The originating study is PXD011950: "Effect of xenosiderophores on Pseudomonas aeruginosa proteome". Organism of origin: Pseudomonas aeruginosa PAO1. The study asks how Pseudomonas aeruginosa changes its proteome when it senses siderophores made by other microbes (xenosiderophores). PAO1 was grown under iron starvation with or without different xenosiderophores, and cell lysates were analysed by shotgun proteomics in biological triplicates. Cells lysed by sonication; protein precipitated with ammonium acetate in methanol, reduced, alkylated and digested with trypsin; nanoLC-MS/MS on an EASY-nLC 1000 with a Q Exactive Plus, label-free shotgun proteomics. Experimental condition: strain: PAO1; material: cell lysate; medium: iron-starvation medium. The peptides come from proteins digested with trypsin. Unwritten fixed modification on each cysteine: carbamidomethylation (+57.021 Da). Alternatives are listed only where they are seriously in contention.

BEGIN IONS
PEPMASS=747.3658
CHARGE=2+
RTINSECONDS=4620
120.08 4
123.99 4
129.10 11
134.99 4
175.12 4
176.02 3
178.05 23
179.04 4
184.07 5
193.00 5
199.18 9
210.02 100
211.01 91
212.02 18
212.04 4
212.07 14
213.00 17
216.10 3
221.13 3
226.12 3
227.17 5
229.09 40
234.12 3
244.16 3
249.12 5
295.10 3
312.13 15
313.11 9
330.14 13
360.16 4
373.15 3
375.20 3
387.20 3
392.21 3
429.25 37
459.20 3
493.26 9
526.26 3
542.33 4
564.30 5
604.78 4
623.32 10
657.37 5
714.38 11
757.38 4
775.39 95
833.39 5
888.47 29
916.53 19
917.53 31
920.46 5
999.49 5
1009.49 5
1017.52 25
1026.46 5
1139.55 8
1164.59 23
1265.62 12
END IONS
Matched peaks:
392.21 → y(4)
493.26 → y(5) +T
564.30 → y(6) +A
775.39 → y(8) +PN
888.47 → y(9) +L
1017.52 → y(10) +E
1164.59 → y(11) +F
1265.62 → y(12) +T
229.09 → b(2) +NN
330.14 → b(3) +T
129.10 → y(1)-H2O
757.38 → y(8)-H2O
999.49 → y(10)-H2O
212.07 → b(2)-NH3
312.13 → b(3)-H2O
313.11 → b(3)-NH3
459.20 → b(4)-H2O
120.08 → imm F
Proposed sequence: NNTFELPNATGSTK, high
PTMs: none
Precursor error: +0.8 ppm
Share of listed intensity explained: 40%
Cleavages seen: 8 of 13
Order not shown by the fragments: P7-N8, G11-K14